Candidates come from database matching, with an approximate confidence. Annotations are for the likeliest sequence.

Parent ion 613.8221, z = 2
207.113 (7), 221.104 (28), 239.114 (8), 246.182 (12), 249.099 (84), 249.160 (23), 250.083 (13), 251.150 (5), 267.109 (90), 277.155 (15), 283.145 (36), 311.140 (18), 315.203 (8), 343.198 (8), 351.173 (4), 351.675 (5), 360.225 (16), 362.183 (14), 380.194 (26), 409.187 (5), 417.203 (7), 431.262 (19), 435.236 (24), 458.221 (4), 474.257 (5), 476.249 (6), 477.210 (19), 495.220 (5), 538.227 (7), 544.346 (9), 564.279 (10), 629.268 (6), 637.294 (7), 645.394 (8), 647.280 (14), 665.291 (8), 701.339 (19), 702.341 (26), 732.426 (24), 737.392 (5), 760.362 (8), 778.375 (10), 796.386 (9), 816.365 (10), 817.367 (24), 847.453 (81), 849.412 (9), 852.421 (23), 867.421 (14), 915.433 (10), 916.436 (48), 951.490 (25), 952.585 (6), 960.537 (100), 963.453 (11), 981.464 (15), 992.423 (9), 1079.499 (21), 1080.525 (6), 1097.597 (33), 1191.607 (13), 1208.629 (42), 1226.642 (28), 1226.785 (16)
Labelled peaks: 246.18 = y2, 360.23 = y3, 431.26 = y4, 544.35 = y5, 645.39 = y6, 732.43 = y7, 847.45 = y8, 960.54 = y9, 1097.60 = y10, 267.11 = b2, 380.19 = b3, 495.22 = b4, 796.39 = b7, 867.42 = b8, 981.46 = b9, 1080.53 = b10, 343.20 = y3-NH3, 249.10 = b2-H2O, 362.18 = b3-H2O, 477.21 = b4-H2O, 665.29 = b6-H2O, 778.38 = b7-H2O, 849.41 = b8-H2O, 963.45 = b9-H2O, 239.11 = a2, 1226.64 = prec, 251.15 = HL internal
Best match: EHLDSTLANVK
Probability: 99%
Close rivals: none found
Mods: none
Chemical formula: C52H87N15O19
Precursor error: -0.5 ppm
Explained intensity: 55%
Bonds covered: 10 of 10
Protein match: Bud site selection protein 20 (BUD20, Q08004)
Protein's organism: Saccharomyces cerevisiae
Precursor neutral mass: 1225.630 Da

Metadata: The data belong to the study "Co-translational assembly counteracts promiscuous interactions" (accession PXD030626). The sample under study is from Saccharomyces cerevisiae. Experimental condition: material: affinity pull-down eluate. The peptides result from digestion with trypsin. The peptides were measured on Orbitrap Fusion Lumos. Processing: isotope clusters collapsed and converted to charge 1; other peaks left as measured.